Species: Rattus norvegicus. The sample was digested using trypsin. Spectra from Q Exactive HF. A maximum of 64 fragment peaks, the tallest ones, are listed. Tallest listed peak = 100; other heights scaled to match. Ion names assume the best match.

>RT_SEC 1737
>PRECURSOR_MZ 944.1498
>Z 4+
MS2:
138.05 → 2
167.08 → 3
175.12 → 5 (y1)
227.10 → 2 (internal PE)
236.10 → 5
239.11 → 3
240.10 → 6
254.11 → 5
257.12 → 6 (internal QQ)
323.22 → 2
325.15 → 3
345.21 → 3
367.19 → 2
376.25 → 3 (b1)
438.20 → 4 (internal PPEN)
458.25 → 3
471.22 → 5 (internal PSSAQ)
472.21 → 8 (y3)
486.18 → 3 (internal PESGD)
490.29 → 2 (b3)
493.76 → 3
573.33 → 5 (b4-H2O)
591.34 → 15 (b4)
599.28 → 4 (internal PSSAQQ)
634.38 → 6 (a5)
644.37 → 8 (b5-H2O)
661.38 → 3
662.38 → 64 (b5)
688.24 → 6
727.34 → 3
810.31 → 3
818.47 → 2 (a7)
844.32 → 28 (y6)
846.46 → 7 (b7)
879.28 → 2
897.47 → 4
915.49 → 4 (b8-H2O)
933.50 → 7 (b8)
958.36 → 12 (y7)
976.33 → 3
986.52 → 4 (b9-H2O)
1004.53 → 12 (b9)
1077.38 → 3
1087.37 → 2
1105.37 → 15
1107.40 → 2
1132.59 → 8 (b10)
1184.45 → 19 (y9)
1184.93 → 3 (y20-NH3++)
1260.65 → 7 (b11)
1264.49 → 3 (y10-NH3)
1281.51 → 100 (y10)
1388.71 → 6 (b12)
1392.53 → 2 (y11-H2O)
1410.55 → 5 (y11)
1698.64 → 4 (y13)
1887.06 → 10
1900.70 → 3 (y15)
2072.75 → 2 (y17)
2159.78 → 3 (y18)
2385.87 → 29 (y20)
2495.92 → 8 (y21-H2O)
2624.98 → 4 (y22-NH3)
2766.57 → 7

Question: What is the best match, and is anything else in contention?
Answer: (+304.21)-AGGTAPSSAQQQPESGDSDC(+57.02)QEPPENPC(+57.02)DC(+57.02)HR
Estimated confidence: very high

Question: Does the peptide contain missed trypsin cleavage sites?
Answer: Zero.

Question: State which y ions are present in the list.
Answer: y1, y3, y6, y7, y9, y10, y11, y13, y15, y17, y18 and y20.